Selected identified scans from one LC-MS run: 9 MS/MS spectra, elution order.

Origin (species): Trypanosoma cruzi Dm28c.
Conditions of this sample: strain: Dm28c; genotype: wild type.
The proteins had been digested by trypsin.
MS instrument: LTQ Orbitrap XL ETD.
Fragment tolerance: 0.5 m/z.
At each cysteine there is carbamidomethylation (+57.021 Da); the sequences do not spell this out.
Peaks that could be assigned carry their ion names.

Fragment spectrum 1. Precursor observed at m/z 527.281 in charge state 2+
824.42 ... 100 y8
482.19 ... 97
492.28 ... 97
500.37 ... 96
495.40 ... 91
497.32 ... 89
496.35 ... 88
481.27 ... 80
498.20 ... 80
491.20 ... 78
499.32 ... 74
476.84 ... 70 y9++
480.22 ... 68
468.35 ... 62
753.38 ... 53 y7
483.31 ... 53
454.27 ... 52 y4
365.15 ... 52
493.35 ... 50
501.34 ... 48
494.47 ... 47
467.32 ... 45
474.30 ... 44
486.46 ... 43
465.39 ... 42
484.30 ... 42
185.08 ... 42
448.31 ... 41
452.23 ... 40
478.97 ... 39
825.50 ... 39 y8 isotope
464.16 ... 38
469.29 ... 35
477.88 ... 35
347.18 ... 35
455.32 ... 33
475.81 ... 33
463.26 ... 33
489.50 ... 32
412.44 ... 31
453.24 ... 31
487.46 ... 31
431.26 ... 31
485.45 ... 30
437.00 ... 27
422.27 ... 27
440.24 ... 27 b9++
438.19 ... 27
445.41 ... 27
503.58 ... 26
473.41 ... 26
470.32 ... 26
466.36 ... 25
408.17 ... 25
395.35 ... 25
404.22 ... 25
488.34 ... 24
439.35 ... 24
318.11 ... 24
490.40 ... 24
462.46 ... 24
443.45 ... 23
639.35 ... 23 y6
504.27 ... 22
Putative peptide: TKANGQHAAR, probability 0.90
Molecular formula: C42H72N18O14
Precursor neutral mass: 1052.547 Da
Stretches of unproven order: G5-Q6, H7-A9

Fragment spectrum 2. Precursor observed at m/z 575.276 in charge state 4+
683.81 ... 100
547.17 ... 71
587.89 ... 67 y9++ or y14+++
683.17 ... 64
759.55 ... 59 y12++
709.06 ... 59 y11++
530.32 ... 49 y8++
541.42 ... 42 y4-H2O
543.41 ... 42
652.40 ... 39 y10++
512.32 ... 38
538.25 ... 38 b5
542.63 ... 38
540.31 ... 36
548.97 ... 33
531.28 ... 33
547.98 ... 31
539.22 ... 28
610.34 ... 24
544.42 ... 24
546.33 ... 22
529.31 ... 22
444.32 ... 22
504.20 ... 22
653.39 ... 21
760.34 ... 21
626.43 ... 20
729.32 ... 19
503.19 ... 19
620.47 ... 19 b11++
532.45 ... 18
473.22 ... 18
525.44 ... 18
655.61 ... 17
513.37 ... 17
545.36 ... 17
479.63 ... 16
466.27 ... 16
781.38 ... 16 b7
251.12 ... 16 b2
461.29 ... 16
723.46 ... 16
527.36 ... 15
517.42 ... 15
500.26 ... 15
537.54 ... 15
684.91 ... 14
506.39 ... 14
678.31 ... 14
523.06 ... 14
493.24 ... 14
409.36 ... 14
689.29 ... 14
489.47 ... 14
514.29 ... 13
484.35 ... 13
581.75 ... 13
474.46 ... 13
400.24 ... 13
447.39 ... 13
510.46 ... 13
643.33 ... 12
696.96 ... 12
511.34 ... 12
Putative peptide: LHGDDDKTLEDIEEEQQKR, probability 0.99
Molecular formula: C94H152N28O39
From protein: Cilia- and flagella-associated protein 45 (TCDM_03323, V5BJP2)
Precursor neutral mass: 2297.075 Da
Stretches of unproven order: L1-H2, G3-D5, D6-K7, E10-D11, I12-R19

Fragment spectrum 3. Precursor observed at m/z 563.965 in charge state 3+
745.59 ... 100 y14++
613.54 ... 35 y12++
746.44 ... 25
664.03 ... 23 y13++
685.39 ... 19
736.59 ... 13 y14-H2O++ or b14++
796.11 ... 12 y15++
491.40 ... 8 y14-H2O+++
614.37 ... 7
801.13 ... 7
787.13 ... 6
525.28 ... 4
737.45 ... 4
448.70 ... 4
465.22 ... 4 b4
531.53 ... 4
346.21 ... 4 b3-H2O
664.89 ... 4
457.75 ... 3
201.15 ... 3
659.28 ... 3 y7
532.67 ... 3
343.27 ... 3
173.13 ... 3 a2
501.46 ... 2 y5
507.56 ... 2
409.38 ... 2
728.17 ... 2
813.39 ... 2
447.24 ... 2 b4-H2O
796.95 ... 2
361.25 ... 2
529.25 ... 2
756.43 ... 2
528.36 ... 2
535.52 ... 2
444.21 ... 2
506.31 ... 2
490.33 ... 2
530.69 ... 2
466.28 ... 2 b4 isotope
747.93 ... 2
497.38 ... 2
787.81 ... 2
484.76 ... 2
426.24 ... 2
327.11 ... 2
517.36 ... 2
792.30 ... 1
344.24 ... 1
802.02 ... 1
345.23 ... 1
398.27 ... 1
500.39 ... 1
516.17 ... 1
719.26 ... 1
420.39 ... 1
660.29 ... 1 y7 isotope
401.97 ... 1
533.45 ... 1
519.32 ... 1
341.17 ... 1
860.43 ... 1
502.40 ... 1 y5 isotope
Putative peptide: VTYTPVRVDGTPGEAK, probability 0.98
Molecular formula: C74H120N20O25
From protein: Uncharacterized protein (TCDM_02643, V5BQQ6)
Precursor neutral mass: 1688.873 Da
Stretches of unproven order: P5-D9, G10-T11, P12-K16

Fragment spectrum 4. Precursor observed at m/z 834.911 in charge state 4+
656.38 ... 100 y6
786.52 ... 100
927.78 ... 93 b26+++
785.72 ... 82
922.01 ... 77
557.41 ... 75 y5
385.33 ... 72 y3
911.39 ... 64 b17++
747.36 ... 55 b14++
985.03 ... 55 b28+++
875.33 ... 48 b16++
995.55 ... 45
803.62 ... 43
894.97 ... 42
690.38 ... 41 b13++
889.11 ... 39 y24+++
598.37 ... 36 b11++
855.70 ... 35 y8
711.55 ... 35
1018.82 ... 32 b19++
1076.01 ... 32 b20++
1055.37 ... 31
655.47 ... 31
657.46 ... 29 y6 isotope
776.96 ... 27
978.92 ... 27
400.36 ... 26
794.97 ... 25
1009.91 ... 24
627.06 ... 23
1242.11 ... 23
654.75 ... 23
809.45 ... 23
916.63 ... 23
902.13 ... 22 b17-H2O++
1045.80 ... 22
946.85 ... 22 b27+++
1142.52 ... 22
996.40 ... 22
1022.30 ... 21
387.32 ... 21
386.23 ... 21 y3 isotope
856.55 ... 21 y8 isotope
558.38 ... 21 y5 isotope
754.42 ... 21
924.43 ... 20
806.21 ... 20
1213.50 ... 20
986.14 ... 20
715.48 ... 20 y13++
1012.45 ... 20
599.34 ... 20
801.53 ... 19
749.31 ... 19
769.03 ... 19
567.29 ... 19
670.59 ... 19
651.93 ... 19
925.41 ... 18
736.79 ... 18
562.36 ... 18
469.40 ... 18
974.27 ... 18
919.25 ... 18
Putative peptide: TADLKGSHEQQIALQEASQNGQM[Oxidation]AQVGDPLR, probability 0.99
Molecular formula: C137H226N44O51S
From protein: C2 domain-containing protein (TCDM_11424, V5B4V3)
Precursor neutral mass: 3335.615 Da
Stretches of unproven order: T1-S7, H8-Q11, I12-A13, Q15-E16, G21-M23, A24-Q25, P29-R31

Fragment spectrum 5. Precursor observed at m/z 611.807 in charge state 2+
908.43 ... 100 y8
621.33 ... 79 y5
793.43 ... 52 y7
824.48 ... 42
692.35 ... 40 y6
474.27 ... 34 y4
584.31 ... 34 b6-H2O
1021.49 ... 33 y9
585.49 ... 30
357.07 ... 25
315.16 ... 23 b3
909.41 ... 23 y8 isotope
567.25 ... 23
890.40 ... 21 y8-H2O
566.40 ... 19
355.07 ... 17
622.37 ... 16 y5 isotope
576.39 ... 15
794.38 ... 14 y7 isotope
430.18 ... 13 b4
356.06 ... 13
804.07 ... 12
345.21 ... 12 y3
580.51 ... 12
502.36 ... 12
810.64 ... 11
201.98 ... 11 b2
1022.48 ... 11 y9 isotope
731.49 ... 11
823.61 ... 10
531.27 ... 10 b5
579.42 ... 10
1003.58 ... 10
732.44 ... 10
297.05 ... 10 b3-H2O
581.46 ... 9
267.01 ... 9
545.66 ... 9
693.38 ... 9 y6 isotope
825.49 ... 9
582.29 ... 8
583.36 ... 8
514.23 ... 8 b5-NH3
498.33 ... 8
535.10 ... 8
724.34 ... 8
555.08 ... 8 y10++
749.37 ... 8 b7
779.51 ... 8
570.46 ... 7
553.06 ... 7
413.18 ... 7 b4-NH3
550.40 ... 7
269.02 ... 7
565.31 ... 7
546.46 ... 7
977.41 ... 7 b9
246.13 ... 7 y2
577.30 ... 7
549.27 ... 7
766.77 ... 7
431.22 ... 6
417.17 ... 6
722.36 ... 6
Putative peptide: NSLDTAFEVAR, probability 0.99
Molecular formula: C52H83N15O19
From protein: Retrotransposon hot spot (RHS) protein (TCDM_08231, V5BH93)
Precursor neutral mass: 1221.599 Da
Stretches of unproven order: A10-R11

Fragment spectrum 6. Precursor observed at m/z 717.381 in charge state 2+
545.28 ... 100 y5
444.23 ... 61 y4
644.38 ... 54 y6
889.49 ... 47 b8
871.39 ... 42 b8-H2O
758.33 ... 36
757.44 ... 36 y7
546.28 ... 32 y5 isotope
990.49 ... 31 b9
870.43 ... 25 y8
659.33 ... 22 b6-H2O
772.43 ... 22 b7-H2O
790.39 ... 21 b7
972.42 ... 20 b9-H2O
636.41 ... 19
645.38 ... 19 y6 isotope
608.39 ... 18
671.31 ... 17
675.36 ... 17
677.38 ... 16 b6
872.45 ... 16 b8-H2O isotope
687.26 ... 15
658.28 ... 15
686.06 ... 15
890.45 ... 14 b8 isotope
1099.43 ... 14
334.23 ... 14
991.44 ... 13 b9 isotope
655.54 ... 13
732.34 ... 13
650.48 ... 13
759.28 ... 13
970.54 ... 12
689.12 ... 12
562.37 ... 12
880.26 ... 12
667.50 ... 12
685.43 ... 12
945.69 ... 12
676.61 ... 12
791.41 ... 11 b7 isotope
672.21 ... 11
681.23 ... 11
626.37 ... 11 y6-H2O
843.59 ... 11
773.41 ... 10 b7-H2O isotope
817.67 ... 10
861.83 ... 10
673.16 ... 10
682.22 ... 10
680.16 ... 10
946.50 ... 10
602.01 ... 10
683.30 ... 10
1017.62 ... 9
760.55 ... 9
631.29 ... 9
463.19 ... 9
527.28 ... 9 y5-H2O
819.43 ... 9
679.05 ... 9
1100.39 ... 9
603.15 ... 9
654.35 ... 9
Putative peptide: EAFSELLVTPEAK, probability 0.90
Molecular formula: C65H104N14O22
From protein: Trifunctional enzyme alpha subunit (TCDM_11999, V5B7W6)
Precursor neutral mass: 1432.747 Da
Stretches of unproven order: E1-E5, P10-K13

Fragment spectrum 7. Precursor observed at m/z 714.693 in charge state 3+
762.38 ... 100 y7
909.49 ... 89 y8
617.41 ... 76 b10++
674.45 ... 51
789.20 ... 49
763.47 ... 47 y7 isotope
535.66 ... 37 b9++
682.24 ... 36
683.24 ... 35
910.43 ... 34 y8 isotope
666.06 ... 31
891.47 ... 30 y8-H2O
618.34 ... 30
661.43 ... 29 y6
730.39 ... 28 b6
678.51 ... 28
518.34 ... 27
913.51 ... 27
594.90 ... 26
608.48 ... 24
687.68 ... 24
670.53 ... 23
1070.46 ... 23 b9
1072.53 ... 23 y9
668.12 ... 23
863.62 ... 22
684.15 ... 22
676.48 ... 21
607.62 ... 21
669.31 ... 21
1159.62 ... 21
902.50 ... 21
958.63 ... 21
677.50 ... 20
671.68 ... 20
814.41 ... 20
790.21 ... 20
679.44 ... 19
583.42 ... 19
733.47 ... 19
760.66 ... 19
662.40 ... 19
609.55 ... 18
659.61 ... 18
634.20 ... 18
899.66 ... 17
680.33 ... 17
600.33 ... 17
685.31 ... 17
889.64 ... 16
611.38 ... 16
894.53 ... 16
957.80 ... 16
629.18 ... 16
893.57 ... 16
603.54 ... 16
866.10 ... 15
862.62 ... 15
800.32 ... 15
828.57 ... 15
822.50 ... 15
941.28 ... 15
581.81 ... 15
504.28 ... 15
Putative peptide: LNFHFAPNEYFTNTVLSK, probability 0.90
Molecular formula: C101H144N24O28
From protein: Nucleosome assembly protein-like protein (TCDM_03108, V5BUC1)
Precursor neutral mass: 2141.057 Da
Stretches of unproven order: L1-A6, P7-E9, N13-K18

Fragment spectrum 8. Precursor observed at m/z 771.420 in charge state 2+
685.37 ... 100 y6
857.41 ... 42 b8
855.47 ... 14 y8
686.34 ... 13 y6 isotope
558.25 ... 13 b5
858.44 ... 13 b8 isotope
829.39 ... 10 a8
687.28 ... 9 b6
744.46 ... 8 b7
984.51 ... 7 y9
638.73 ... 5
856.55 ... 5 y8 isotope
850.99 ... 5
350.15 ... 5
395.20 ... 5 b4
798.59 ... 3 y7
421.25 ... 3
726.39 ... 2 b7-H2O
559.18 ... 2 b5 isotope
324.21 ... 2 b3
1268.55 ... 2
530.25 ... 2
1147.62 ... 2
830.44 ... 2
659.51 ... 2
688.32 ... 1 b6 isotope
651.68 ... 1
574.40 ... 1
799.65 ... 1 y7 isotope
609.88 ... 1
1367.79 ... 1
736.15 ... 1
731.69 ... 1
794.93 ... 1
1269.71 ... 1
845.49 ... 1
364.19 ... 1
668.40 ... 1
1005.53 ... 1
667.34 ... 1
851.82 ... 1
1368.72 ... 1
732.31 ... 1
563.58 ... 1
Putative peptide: [Gln->pyro-Glu]-QLVAYEGIPTNVVR, probability 0.99
Molecular formula: C70H112N18O21
Precursor neutral mass: 1540.825 Da
Stretches of unproven order: Q1-V3, P9-R14

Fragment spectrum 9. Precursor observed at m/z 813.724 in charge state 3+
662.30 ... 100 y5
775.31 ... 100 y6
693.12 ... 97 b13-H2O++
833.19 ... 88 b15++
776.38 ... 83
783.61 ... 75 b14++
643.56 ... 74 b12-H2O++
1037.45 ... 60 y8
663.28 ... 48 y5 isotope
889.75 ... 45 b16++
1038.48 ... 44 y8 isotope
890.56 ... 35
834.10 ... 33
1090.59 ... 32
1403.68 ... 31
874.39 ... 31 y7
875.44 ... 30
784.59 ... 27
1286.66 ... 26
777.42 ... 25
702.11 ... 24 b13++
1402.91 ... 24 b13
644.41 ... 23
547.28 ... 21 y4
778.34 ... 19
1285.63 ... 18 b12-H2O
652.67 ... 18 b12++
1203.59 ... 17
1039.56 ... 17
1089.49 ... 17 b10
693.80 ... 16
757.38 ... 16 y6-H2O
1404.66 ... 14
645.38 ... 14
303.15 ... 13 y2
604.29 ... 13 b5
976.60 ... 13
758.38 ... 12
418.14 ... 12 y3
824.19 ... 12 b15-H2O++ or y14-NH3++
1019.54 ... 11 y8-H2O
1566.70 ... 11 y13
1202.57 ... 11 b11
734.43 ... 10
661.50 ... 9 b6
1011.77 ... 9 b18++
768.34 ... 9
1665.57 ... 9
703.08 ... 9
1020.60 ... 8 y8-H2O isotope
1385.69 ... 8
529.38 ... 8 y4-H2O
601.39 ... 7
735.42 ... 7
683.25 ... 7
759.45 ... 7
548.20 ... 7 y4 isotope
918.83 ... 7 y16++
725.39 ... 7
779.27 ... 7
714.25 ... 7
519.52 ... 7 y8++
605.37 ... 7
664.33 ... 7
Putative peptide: FIDLDGDPSEITVYVIDEDQR, probability 0.99
Molecular formula: C107H163N25O40
From protein: C2 domain-containing protein (TCDM_06709, V5BG00)
Precursor neutral mass: 2438.150 Da
Stretches of unproven order: F1-D5, D7-P8, S9-E10, Q20-R21